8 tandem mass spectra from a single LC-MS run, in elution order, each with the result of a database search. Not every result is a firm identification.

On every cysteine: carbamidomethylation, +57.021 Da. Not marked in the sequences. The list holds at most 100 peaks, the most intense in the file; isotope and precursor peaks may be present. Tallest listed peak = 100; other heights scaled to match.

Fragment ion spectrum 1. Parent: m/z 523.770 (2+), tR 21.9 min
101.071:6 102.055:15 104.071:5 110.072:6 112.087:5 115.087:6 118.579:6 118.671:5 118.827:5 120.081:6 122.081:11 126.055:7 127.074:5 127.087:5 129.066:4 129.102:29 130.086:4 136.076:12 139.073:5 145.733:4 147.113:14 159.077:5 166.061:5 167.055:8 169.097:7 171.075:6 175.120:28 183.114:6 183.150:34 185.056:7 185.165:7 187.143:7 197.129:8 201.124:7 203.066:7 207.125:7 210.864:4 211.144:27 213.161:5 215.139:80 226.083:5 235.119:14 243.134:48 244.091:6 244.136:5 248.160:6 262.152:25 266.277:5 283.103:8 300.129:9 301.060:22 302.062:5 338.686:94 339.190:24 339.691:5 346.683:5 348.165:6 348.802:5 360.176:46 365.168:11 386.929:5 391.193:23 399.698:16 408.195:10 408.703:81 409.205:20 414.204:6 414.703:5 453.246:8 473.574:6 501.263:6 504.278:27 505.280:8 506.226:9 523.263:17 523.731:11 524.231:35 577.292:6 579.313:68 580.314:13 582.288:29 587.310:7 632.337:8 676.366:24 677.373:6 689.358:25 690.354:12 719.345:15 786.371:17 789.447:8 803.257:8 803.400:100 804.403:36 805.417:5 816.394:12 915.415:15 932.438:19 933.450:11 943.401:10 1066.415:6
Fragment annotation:
y1	175.120
y2	262.152
y3	391.193
y4	504.278
y5	632.337
y6	689.358
y7	803.400
y8	932.438
b2	243.134
y7-NH3	786.371
y8-NH3	915.415
a2	215.139
internal NGQ	300.129
immonium Q	101.071
immonium E	102.055
immonium R-NH3	112.087
b2 isotope	244.136
y4 isotope	505.280
y7 isotope	804.403
y8 isotope	933.450
Ranked matches: {"LENGQLESR selected as M+1": "99%"}
Mods: none
Monoisotopic mass: 1044.5200 Da
Precursor neutral mass: 1045.525 Da (M+1 peak)

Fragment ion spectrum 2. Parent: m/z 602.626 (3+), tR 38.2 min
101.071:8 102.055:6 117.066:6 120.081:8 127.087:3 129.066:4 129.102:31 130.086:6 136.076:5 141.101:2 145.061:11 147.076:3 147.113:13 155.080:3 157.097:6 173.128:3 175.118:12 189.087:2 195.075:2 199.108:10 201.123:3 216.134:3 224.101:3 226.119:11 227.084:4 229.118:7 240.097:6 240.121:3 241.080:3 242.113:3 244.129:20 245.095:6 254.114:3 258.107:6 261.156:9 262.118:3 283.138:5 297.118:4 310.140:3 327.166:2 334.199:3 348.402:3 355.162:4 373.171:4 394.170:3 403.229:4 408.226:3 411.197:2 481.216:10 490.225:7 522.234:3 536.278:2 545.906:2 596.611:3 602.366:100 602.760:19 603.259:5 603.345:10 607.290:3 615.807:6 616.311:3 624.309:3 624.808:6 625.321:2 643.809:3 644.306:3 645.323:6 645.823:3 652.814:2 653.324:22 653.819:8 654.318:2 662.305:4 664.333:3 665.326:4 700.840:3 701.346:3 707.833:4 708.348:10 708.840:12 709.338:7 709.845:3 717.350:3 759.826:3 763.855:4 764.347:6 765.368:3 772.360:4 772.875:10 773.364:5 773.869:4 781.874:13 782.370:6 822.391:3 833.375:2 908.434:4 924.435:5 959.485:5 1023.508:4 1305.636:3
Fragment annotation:
y1	147.113
y2	261.156
y3	408.226
y4	536.278
y5	665.326
y7	908.434
y10^2	624.808
y11	1305.636
y11^2	653.324
y12^2	717.350
y13^2	781.874
b2	145.061
b3	244.129
b4	373.171
b14^2	773.364
y1-H2O	129.102
y1-NH3	130.086
y10-H2O^2	615.807
y11-H2O^2	644.306
y12-H2O^2	708.348
y12-NH3^2	708.840
y13-H2O^2	772.875
y14-H2O^2	822.391
b3-H2O	226.119
b4-H2O	355.162
b14-H2O^2	764.347
a2	117.066
a3	216.134
precursor-H2O^3	596.611
internal GV	157.097
internal VE-CO	201.123
internal VE	229.118
internal EQ-H2O	240.097
internal P(ox)Q	242.113
internal EQ	258.107
internal FN	262.118
immonium Q	101.071
immonium E	102.055
immonium F	120.081
y10-H2O^2 isotope	616.311
y11^2 isotope	653.819
y11^2 2nd isotope	654.318
y12-NH3^2 isotope	709.338
y12-NH3^2 2nd isotope	709.845
b14^2 isotope	773.869
y13^2 isotope	782.370
Ranked matches: {"SGVEQGP(ox)QVDKEQFNK": "30%"}
Precursor neutral mass: 1804.856 Da

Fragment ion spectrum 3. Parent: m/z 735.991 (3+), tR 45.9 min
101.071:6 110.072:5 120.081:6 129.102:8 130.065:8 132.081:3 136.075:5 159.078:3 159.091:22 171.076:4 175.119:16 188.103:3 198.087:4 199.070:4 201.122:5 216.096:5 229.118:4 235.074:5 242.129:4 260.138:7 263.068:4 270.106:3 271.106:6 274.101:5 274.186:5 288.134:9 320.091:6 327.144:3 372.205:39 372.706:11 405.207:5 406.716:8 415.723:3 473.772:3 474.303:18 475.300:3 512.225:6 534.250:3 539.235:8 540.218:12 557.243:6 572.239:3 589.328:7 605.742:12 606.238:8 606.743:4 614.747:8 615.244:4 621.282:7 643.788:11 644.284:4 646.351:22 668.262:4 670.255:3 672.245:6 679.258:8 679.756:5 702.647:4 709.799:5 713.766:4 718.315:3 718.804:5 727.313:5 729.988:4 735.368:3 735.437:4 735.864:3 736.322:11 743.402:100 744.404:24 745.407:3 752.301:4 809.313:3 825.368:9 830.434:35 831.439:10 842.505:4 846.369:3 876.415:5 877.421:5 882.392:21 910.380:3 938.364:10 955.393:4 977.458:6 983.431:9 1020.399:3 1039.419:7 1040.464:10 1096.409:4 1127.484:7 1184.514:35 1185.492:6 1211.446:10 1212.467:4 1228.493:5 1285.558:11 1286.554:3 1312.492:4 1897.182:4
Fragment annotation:
y1	175.119
y2	274.186
y4	474.303
y5	589.328
y6	646.351
y7	743.402
y7^2	372.205
y8	830.434
y8^2	415.723
y9	977.458
y14^2	718.804
b2	216.096
b5	557.243
b9	955.393
b12	1228.493
b12^2	614.747
y8-H2O^2	406.716
y14-H2O^2	709.799
b2-H2O	198.087
b2-NH3	199.070
b5-H2O	539.235
b5-NH3	540.218
b7-NH3	752.301
b8-NH3	809.313
b9-NH3	938.364
b10-NH3	1039.419
b11-NH3	1096.409
b12-NH3	1211.446
b12-H2O^2	605.742
b13-H2O^2	679.258
a1	101.071
a2	188.103
precursor-NH3^3	729.988
internal TV	201.122
internal M(ox)S	235.074
internal DM(ox)	263.068
internal PDG	270.106
internal TGD	274.101
internal GDM(ox)	320.091
immonium H	110.072
immonium F	120.081
y7^2 isotope	372.706
b12-H2O^2 isotope	606.238
b12-H2O^2 2nd isotope	606.743
b12^2 isotope	615.244
b13-H2O^2 isotope	679.756
y7 isotope	744.404
y7 2nd isotope	745.407
y8 isotope	831.439
Ranked matches: {"QSFGHPDGETGDM(ox)SPGDTVVR selected as M+1": "99%"}
Mods: oxidation on M13
Monoisotopic mass: 2203.9440 Da
Precursor neutral mass: 2204.951 Da (M+1 peak)

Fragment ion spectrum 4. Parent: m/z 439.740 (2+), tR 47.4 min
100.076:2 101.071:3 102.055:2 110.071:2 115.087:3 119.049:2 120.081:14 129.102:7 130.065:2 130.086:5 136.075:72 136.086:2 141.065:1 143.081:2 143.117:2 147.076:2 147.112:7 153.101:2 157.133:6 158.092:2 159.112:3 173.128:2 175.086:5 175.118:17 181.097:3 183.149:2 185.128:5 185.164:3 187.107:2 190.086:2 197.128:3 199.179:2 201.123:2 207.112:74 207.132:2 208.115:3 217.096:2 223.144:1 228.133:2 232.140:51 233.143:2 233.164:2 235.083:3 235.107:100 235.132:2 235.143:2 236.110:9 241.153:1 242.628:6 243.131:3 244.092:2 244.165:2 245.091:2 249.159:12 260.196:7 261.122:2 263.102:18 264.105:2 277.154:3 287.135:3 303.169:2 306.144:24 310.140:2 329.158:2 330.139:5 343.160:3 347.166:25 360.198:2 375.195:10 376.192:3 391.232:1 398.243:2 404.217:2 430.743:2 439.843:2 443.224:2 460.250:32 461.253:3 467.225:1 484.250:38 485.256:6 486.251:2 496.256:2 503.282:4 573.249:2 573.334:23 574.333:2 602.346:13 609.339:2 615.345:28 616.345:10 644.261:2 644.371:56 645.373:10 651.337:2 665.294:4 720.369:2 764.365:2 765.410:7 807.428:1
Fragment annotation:
y1	175.118
y2	232.140
y3	347.166
y4	460.250
y5	573.334
y6	644.371
y7	807.428
y7^2	404.217
b2	235.107
b3	306.144
y1-NH3	158.092
y3-H2O	329.158
y3-NH3	330.139
y4-NH3	443.224
b2-H2O	217.096
a2	207.112
internal AL-CO	157.133
internal AL	185.128
immonium Y	136.075
a2 isotope	208.115
y2 isotope	233.143
b2 isotope	236.110
y4 isotope	461.253
y5 isotope	574.333
y6 isotope	645.373
Ranked matches: {"AYALIN(deam)GR": "99%"}
Mods: deamidation on N6
Monoisotopic mass: 877.4658 Da
Precursor neutral mass: 877.465 Da

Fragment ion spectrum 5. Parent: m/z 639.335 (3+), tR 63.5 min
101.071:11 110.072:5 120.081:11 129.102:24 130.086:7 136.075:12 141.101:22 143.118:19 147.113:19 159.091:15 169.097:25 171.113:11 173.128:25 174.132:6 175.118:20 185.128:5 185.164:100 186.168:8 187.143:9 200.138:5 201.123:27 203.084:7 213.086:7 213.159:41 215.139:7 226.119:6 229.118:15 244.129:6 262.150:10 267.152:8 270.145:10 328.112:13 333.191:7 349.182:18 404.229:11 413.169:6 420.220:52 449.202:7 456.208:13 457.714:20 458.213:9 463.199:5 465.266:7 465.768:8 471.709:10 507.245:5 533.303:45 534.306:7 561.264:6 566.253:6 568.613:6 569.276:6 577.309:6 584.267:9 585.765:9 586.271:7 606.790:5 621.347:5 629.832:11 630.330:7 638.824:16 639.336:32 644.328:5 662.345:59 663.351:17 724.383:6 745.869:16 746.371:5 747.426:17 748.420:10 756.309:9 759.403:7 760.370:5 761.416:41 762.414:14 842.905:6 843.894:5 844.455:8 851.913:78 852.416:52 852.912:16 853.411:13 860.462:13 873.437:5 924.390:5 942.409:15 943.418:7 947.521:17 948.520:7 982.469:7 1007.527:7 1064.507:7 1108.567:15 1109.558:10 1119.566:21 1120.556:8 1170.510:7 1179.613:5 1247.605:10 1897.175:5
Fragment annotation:
y1	175.118
y2	262.150
y3	349.182
y4	420.220
y5	533.303
y5^2	267.152
y6	662.345
y7	761.416
y9	947.521
y11	1119.566
y12	1247.605
y14^2	745.869
y16^2	851.913
b2	213.159
y6-H2O	644.328
y16-H2O^2	842.905
b11-NH3^2	569.276
a2	185.164
internal IA	185.128
internal VE-CO	201.123
internal PD	213.086
internal VE	229.118
internal DK	244.129
internal PDD	328.112
internal PDDK	456.208
internal PDDKQ	584.267
immonium Q	101.071
a2 isotope	186.168
y5 isotope	534.306
y6 isotope	663.351
y14^2 isotope	746.371
y7 isotope	762.414
y16^2 isotope	852.416
y16^2 2nd isotope	852.912
y16^2 3rd isotope	853.411
y9 isotope	948.520
Ranked matches: {"VLPDDKQGDSVVEIASSR selected as M+1": "99%"}
Mods: none
Monoisotopic mass: 1913.9694 Da
Precursor neutral mass: 1914.983 Da (M+1 peak)

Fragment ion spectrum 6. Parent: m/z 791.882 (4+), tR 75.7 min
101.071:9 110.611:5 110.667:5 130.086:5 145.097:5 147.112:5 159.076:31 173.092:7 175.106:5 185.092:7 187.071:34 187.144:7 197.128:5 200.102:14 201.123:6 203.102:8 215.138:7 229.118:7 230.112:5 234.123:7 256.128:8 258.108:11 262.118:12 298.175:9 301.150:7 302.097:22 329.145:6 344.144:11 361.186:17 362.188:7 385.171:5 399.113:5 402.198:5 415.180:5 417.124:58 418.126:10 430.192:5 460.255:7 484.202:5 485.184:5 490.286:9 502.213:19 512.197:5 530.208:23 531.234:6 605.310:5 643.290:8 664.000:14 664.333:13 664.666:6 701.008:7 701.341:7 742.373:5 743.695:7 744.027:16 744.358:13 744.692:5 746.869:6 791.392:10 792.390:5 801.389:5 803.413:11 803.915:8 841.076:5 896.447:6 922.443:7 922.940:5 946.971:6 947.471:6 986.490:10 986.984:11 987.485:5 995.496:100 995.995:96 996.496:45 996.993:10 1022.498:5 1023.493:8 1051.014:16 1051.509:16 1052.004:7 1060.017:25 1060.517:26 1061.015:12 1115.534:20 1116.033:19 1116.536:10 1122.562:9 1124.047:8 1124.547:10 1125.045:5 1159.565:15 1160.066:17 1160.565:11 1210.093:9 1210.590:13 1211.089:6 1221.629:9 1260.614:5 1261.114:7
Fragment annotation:
y1	147.112
y4	490.286
y5	605.310
y6	742.373
y12^2	746.869
y13^2	803.413
y15^2	896.447
y16^2	946.971
y17^2	995.496
y17^3	664.000
y18^2	1060.017
y19^2	1124.047
y20^2	1159.565
y21^2	1210.093
y22^2	1260.614
b2	187.071
b3	302.097
b4	417.124
b5	530.208
b6	643.290
y1-NH3	130.086
y17-H2O^2	986.490
y18-H2O^2	1051.014
y19-NH3^2	1115.534
b4-H2O	399.113
b5-H2O	512.197
a2	159.076
a5	502.213
internal TA-CO	145.097
internal TA	173.092
internal TT-CO	175.106
internal TT-H2O	185.092
internal LT-CO	187.144
internal LT-H2O	197.128
internal AQ	200.102
internal DI-CO	201.123
internal TT	203.102
internal LT	215.138
internal DI	229.118
internal QE-CO	230.112
internal QE	258.108
internal TAQ	301.150
internal AQE	329.145
internal DDI	344.144
internal PTAD	385.171
internal TTAQ	402.198
internal ADDI	415.180
internal TAQE	430.192
immonium Q	101.071
b4 isotope	418.126
y17^3 isotope	664.333
y17^3 2nd isotope	664.666
y13^2 isotope	803.915
y16^2 isotope	947.471
y17-H2O^2 isotope	986.984
y17-H2O^2 2nd isotope	987.485
y17^2 isotope	995.995
y17^2 2nd isotope	996.496
y17^2 3rd isotope	996.993
y18-H2O^2 isotope	1051.509
y18-H2O^2 2nd isotope	1052.004
y18^2 isotope	1060.517
y18^2 2nd isotope	1061.015
y19-NH3^2 isotope	1116.033
y19-NH3^2 2nd isotope	1116.536
y19^2 isotope	1124.547
y19^2 2nd isotope	1125.045
y20^2 isotope	1160.066
y20^2 2nd isotope	1160.565
y21^2 isotope	1210.590
y21^2 2nd isotope	1211.089
y22^2 isotope	1261.114
Ranked matches: {"DADDILTTAQEPTADLHQDKELHDTLEK selected as M+2": "99%"}
Mods: none
Monoisotopic mass: 3161.5000 Da
Precursor neutral mass: 3163.499 Da (M+2 peak)

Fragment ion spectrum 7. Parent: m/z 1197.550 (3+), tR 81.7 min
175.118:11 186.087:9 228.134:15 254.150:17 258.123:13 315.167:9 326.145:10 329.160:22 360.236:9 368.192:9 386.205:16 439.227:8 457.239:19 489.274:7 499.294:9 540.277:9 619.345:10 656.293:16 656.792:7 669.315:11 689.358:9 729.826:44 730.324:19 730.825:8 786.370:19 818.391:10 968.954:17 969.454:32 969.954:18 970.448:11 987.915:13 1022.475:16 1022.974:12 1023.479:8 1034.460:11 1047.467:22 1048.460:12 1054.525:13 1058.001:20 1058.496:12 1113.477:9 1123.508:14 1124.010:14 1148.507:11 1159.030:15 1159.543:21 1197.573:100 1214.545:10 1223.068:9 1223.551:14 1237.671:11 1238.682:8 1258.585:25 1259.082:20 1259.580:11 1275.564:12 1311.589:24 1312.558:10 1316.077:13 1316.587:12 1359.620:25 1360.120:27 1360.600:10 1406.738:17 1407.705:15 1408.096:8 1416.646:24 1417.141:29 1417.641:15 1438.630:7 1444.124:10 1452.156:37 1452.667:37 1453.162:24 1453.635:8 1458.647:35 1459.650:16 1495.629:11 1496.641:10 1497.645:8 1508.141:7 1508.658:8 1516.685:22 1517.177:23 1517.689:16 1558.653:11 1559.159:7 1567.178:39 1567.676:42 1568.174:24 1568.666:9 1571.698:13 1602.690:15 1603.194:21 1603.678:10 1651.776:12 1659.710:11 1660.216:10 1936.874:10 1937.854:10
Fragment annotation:
y3	360.236
y4	489.274
y6	689.358
y7	818.391
y9	1034.460
y10	1148.507
y11	1311.589
y11^2	656.293
y12	1458.647
y12^2	729.826
y13^2	786.370
y18^2	1022.475
y19^2	1058.001
y20^2	1123.508
y21^2	1159.030
y22^2	1223.068
y23^2	1258.585
y24^2	1316.077
y25^2	1359.620
y26^2	1416.646
y27^2	1452.156
y28^2	1516.685
y29^2	1567.178
y30^2	1602.690
y31^2	1659.710
b4	386.205
b5	457.239
y22-NH3^2	1214.545
y28-NH3^2	1508.141
b3-H2O	254.150
b4-H2O	368.192
b5-H2O	439.227
b6-H2O	540.277
b7-H2O	669.315
internal NA	186.087
internal IN	228.134
internal SIN	315.167
y11^2 isotope	656.792
y12^2 isotope	730.324
y12^2 2nd isotope	730.825
y18^2 isotope	1022.974
y18^2 2nd isotope	1023.479
y19^2 isotope	1058.496
y20^2 isotope	1124.010
y23^2 isotope	1259.082
y23^2 2nd isotope	1259.580
y24^2 isotope	1316.587
y25^2 isotope	1360.120
y26^2 isotope	1417.141
y26^2 2nd isotope	1417.641
y27^2 isotope	1452.667
y27^2 2nd isotope	1453.162
y12 isotope	1459.650
y28^2 isotope	1517.177
y28^2 2nd isotope	1517.689
y29^2 isotope	1567.676
y29^2 2nd isotope	1568.174
y29^2 3rd isotope	1568.666
y30^2 isotope	1603.194
y31^2 isotope	1660.216
Ranked matches: {"ASINATEANSDAQAMAGNSTLIFYNSEEAEEGRK selected as M+1": "99%"}
Mods: none
Monoisotopic mass: 3588.6274 Da
Precursor neutral mass: 3589.628 Da (M+1 peak)

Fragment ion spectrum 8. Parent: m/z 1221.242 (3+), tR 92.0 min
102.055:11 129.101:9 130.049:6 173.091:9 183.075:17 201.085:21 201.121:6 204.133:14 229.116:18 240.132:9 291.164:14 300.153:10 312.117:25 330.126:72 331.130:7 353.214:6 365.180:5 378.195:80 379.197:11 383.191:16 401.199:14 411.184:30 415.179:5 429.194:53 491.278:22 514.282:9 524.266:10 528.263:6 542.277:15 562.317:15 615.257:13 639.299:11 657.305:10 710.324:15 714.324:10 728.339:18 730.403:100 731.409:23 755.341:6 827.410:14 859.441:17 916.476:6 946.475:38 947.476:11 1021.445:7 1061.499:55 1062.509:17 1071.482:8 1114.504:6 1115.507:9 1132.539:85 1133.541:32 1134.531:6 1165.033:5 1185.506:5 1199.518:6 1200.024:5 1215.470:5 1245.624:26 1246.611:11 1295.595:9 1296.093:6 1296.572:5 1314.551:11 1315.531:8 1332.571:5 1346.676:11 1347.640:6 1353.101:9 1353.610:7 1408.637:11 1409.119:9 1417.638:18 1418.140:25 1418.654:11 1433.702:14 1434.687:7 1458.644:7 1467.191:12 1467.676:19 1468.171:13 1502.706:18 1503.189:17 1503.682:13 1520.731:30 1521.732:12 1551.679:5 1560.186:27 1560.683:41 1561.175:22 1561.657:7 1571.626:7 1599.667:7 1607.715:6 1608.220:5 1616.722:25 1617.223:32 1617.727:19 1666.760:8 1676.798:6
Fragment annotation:
y2	204.133
y3	291.164
y4	378.195
y5	491.278
y6	562.317
y8	730.403
y9	859.441
y10	946.475
y11	1061.499
y12	1132.539
y13	1245.624
y14	1346.676
y15	1433.702
y16	1520.731
y23^2	1115.507
y26^2	1295.595
y28^2	1417.638
y29^2	1467.191
y30^2	1502.706
y31^2	1560.186
b2	201.085
b3	330.126
b4	429.194
b5	542.277
b6	657.305
b7	728.339
b8	827.410
b10	1071.482
b11	1185.506
b12	1332.571
b19^2	1021.445
b21^2	1114.504
y1-H2O	129.101
y28-H2O^2	1408.637
y28-NH3^2	1409.119
y29-NH3^2	1458.644
b2-H2O	183.075
b3-H2O	312.117
b4-H2O	411.184
b5-H2O	524.266
b6-H2O	639.299
b7-H2O	710.324
b23-H2O^2	1199.518
a1	102.055
a2	173.091
a4	401.199
a5	514.282
internal VT	201.121
internal EV	229.116
internal PAA	240.132
internal AEV	300.153
internal PAAI	353.214
internal DAVE	415.179
b3 isotope	331.130
y4 isotope	379.197
y8 isotope	731.409
y10 isotope	947.476
y11 isotope	1062.509
y12 isotope	1133.541
b23-H2O^2 isotope	1200.024
y26^2 isotope	1296.093
y28^2 isotope	1418.140
y16 isotope	1521.732
y31^2 isotope	1560.683
y31^2 2nd isotope	1561.175
Ranked matches: {"EAEVIDAVEDNFVTHADEGVSSTLADSEPAAISSGK selected as M+1": "99%"}
Mods: none
Monoisotopic mass: 3659.6962 Da
Precursor neutral mass: 3660.704 Da (M+1 peak)

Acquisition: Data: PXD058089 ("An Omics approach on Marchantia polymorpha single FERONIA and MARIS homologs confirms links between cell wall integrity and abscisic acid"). Sample organism: Marchantia polymorpha. The sample: run type: fraction series; material: thallus with rhizoids; pooled conditions: Tak-1, Tak-2, Mpfer-1, Mpmri-1; extract: strong cation exchange fractionation; fraction: SCX fraction 6. The protein sample was treated with trypsin for digestion. The spectra come from Q Exactive Plus, and fragmentation was by HCD.